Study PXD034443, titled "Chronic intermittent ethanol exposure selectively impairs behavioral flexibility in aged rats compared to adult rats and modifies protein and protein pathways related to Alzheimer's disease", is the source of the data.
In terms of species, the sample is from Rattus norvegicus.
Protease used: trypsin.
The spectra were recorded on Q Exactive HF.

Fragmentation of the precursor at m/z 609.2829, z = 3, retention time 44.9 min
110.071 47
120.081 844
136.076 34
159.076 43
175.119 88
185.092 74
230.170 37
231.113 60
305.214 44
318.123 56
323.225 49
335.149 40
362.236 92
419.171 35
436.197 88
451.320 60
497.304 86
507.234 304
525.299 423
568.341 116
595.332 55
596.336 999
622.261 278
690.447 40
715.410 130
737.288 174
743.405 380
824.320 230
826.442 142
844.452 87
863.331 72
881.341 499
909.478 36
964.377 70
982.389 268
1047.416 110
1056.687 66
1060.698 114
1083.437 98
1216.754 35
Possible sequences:
#1 (+304.21)-GYAFTTGSDDATC(+57.02)R (prob. 99%)
Modified residues: a TMTpro tag on the N-terminus and carbamidomethylation on C13
Chemical formula: C70[13C]7H117N19[15N]2O28S
Precursor error: -0.2 ppm
Backbone bonds with an ion: 13 of 13
Observed mass: 1824.827 Da
Peptide ends: one end was not made by the enzyme
Peak assignments: 175.119 y1+ | 335.149 y2+ | 436.197 y3+ | 507.234 y4+ | 622.261 y5+ | 737.288 y6+ | 824.320 y7+ | 881.341 y8+ | 982.389 y9+ | 1083.437 y10+ | 362.236 b1+ | 525.299 b2+ | 596.336 b3+ | 743.405 b4+ | 844.452 b5+ | 318.123 y2-NH3+ | 419.171 y3-NH3+ | 863.331 y8-H2O+ | 964.377 y9-H2O+ | 826.442 b5-H2O+ | 497.304 a2+ | 568.341 a3+ | 715.410 a4+ | 159.076 internal TG | 120.081 imm F | 136.076 imm Y | 305.214 cleaved tag